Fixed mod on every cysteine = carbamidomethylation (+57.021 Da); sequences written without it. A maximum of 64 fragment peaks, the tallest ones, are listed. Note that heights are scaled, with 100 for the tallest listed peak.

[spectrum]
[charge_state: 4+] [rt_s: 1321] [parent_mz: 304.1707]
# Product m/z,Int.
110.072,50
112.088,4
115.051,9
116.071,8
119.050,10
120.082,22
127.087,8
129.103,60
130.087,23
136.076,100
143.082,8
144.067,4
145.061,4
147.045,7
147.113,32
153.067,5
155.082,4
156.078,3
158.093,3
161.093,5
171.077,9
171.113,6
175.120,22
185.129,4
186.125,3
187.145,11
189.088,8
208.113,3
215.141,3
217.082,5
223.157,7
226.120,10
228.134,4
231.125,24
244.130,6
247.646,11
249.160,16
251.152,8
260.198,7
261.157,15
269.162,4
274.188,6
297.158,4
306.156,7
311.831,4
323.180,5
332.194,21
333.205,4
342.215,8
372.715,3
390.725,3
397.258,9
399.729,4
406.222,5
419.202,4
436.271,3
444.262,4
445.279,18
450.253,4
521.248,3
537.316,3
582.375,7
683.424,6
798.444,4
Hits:
1) IGGSTDTGKHIK (high)
Modifications: none | Error: +6.1 ppm | Cleavages seen: 9 of 11 | Protein: Dolichyl-diphosphooligosaccharide--protein glycosyltransferase subunit STT3A (STT3A, P46977) | Position in protein: 602-613 | Organism: Homo sapiens | Observed mass: 1212.654 Da
Explained peaks: 129.103 is y1-H2O; 110.072 is immonium H; 147.113 is y1; 130.087 is y1-NH3; 397.258 is y3; 342.215 is y6++; 582.375 is y5; 260.198 is y2; 683.424 is y6; 171.113 is b2; 297.158 is b4-H2O; 798.444 is y7; 450.253 is y8++; 399.729 is y7++; 228.134 is b3; 436.271 is internal-GKHI; 390.725 is y7-H2O++

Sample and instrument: The sample was sourced from Homo sapiens. Sample conditions: material: cell line; strain: OVCA433. The protease here was trypsin. The fragments were produced by HCD.